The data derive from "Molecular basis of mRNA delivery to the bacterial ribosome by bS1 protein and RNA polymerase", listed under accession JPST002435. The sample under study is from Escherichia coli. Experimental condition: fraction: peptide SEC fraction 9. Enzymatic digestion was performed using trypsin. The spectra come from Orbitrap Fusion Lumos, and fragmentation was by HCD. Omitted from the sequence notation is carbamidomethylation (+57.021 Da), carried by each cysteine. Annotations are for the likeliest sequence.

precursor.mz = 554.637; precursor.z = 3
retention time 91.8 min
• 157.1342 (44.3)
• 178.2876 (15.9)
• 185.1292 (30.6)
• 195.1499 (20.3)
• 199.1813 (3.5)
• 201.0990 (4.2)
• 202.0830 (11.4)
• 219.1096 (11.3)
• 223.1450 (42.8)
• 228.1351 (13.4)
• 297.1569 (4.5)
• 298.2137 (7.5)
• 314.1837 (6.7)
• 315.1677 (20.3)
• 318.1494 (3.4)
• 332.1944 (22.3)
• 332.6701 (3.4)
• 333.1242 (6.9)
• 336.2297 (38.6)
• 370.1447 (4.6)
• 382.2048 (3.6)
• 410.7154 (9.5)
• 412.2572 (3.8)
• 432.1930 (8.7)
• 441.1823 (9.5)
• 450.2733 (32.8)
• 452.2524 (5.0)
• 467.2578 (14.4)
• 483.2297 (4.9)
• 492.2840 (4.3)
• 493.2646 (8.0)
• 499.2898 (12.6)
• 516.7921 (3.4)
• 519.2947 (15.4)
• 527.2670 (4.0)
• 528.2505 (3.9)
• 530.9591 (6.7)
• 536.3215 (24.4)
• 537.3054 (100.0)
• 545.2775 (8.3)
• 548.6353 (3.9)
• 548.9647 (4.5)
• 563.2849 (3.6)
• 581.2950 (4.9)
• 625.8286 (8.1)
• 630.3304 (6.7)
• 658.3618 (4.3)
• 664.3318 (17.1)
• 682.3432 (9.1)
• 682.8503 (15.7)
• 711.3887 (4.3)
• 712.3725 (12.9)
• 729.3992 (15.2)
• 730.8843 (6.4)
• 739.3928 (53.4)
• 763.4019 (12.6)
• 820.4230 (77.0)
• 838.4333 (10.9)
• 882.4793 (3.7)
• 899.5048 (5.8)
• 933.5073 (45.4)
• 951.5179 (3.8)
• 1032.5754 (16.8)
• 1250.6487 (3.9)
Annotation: {"820.4230": "y8", "739.3928": "y14 2+", "933.5073": "y9", "157.1342": "a2", "185.1292": "b2", "315.1677": "int(LNS)", "664.3318": "y6", "1032.5754": "y10", "682.8503": "y13 2+", "729.3992": "b7", "467.2578": "y9 2+", "228.1351": "int(LN)", "712.3725": "b7-NH3", "499.2898": "b5", "763.4019": "y7", "202.0830": "int(NS)", "410.7154": "y8 2+", "432.1930": "int(NSMV)", "625.8286": "y12 2+", "493.2646": "y14 3+", "298.2137": "b3", "333.1242": "int(NSM)", "530.9591": "y15 3+", "630.3304": "b6", "730.8843": "y14-NH3 2+", "899.5048": "b9", "452.2524": "y4", "581.2950": "y5", "548.9647": "p-NH3 3+", "297.1569": "int(LNS-H2O)", "711.3887": "b7-H2O", "1250.6487": "y12", "548.6353": "p-H2O 3+", "412.2572": "b4", "882.4793": "b9-NH3", "563.2849": "y5-H2O", "382.2048": "y7 2+", "318.1494": "int(SMV)", "516.7921": "y10 2+", "332.6701": "y6 2+"}
Likeliest peptide: ALLNSMVIGVT[Dehydrated]EGFTK, favoured, 75% / ALLNSMVIGVTE[Dehydrated]GFTK, outside chance, 10%
Species: Escherichia coli | Measured neutral mass: 1660.889 Da